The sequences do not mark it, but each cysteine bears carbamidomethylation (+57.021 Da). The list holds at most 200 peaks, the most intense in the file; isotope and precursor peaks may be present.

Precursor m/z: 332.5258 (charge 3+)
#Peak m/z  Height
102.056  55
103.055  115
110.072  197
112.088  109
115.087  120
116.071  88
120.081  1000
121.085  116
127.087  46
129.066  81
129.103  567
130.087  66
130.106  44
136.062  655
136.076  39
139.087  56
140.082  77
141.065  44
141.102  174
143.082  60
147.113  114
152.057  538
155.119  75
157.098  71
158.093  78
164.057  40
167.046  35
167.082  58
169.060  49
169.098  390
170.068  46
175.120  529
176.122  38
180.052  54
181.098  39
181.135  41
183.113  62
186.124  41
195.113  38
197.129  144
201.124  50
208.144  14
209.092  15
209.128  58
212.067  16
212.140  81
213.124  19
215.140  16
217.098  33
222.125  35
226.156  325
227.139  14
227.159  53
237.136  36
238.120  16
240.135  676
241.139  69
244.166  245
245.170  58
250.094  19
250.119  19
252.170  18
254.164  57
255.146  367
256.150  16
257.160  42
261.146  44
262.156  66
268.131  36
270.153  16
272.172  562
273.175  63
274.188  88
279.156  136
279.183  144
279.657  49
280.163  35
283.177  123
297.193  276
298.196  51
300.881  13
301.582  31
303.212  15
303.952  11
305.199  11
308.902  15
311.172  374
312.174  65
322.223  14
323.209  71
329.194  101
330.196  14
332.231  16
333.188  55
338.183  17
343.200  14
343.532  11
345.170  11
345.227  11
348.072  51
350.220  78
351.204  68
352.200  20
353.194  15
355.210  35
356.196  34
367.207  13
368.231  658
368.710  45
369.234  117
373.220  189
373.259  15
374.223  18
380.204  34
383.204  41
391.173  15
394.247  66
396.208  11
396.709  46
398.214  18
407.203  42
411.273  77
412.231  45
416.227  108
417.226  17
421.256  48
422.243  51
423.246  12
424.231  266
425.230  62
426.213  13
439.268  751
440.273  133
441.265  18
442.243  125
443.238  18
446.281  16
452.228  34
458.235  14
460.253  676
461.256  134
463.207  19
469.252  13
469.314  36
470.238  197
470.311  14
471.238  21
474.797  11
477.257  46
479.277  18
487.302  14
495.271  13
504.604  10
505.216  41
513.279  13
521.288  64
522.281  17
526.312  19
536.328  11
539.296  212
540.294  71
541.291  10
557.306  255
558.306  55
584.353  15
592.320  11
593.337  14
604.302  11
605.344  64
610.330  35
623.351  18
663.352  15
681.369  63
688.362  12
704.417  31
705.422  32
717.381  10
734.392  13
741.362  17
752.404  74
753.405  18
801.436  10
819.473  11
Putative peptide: KPAAAPSTPR
Reliability: confident, 99%
Modifications: none
Molecular formula: C43H74N14O13
Calculated mass: 994.5560 Da
Error: -0.4 ppm
Backbone bonds with an ion: 8 of 9
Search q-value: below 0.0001
Protein's organism: Neurospora crassa
Order not shown by the fragments: K1-P2
Peak assignments:
imm(R-NH3) 112.088
y1-NH3 158.093
y1 175.120
y1 isotope 176.122
b2-H2O 208.144
b2-NH3 209.128
b2 226.156
b2 isotope 227.159
int. PAA 240.135
int. PAA isotope 241.139
y2-H2O 254.164
y2-NH3 255.146
y2-NH3 isotope 256.150
y5-H2O++ 270.153
y2 272.172
y2 isotope 273.175
y5++ 279.156
b3-H2O 279.183
y5++ isotope 279.657
b3-NH3 280.163
b3 297.193
b3 isotope 298.196
int. PAAA 311.172
int. PAAA isotope 312.174
b4-H2O 350.220
b4-NH3 351.204
y3-H2O 355.210
y3-NH3 356.196
b4 368.231
b4 isotope 369.234
y3 373.220
y3 isotope 374.223
a5 411.273
b5-H2O 421.256
b5-NH3 422.243
b5-NH3 isotope 423.246
b5 439.268
b5 isotope 440.273
y4-H2O 442.243
y4 460.253
y4 isotope 461.256
y5-H2O 539.296
y5 557.306
y5 isotope 558.306
b7-H2O 605.344
y6-H2O 610.330
b7 623.351
y7-H2O 681.369
y8-H2O 752.404
y8-H2O isotope 753.405

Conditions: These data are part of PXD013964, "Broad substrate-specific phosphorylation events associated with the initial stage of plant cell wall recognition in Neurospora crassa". The biological material was derived from Neurospora crassa. Experimental condition: strain: FGSC 2489; genotype: wild type; medium: Vogel's salts, pre-grown on 2% sucrose; treatment: D-xylose; dose: 2 mM; time: 2 minute. Proteolysis was carried out with trypsin. MS used: Q Exactive.